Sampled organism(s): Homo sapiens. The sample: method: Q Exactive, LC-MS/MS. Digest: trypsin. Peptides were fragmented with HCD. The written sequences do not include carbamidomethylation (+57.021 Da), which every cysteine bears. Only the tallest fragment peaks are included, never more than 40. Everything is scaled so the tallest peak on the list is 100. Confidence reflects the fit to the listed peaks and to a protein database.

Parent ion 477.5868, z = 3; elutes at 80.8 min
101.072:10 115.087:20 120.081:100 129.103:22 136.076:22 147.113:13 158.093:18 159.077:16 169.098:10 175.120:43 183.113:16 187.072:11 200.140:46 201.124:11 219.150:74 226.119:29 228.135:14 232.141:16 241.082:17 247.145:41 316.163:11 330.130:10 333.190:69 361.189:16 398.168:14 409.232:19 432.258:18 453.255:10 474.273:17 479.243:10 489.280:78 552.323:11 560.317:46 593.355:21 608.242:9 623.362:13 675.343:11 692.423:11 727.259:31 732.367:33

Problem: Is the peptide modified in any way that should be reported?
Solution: Nope.

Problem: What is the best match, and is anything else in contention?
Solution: FVIGGPQGDAGVTGR (99%)

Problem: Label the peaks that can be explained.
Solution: 101.072 (Q immonium), 120.081 (F immonium), 158.093 (y1-NH3), 159.077 (internal TG), 175.120 (y1), 183.113 (internal VT-H2O), 187.072 (internal DA), 201.124 (internal VT), 219.150 (a2), 226.119 (internal PQ), 228.135 (internal IGG), 232.141 (y2), 247.145 (b2), 316.163 (y3-NH3), 333.190 (y3), 398.168 (internal PQGD), 432.258 (y4), 474.273 (b5), 479.243 (y10++), 489.280 (y5), 560.317 (y6), 675.343 (y7), 732.367 (y8)

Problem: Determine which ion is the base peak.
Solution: m/z 120.081 is due to F immonium, that is, the immonium ion of phenylalanine.

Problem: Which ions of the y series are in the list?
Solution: y1, y2, y3, y4, y5, y6, y7, y8 and y10.

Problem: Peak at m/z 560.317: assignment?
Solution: That peak, m/z 560.317, is y6: the last 6 residues (AGVTGR), charge 1+.

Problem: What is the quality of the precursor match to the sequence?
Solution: Calculation gives m/z 477.5844, hence an error of +5.0 ppm.